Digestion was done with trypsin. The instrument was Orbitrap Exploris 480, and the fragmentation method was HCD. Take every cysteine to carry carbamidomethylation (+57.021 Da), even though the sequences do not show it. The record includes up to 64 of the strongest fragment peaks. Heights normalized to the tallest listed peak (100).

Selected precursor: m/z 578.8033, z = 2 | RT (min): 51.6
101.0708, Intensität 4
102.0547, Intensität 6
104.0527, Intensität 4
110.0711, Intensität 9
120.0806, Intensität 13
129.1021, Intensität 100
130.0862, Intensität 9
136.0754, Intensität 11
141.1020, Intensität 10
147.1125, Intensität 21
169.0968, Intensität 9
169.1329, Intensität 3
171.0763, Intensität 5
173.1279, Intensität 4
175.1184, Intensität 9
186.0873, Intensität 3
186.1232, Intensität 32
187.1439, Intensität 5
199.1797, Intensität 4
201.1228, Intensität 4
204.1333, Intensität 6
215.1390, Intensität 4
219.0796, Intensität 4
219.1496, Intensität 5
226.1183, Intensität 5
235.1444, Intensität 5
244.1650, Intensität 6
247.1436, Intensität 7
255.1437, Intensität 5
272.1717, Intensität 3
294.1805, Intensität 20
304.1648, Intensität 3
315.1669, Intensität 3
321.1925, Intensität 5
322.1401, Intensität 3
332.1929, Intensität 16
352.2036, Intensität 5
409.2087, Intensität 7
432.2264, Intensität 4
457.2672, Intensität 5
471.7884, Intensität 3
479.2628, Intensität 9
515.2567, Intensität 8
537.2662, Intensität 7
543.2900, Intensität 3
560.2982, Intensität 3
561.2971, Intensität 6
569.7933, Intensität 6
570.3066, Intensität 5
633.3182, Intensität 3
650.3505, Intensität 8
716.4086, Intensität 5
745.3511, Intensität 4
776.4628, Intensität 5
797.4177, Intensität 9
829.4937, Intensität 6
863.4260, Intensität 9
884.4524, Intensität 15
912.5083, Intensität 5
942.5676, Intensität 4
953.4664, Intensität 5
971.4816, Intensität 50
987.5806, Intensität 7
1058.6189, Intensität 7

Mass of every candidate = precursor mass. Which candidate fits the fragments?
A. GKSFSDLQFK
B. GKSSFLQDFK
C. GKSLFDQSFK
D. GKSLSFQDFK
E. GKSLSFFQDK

B fits best.

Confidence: 0.99
Annotated peaks:
m/z 101.0708: Q immonium
m/z 120.0806: F immonium
m/z 129.1021: y1-H2O
m/z 130.0862: y1-NH3
m/z 147.1125: y1
m/z 169.0968: b2-NH3
m/z 186.1232: b2
m/z 255.1437: b3-H2O
m/z 294.1805: y2
m/z 322.1401: int SSF
m/z 409.2087: y3
m/z 537.2662: y4
m/z 569.7933: p-H2O++
m/z 633.3182: y5-NH3
m/z 650.3505: y5
m/z 797.4177: y6
m/z 863.4260: b8
m/z 884.4524: y7
m/z 953.4664: y8-H2O
m/z 971.4816: y8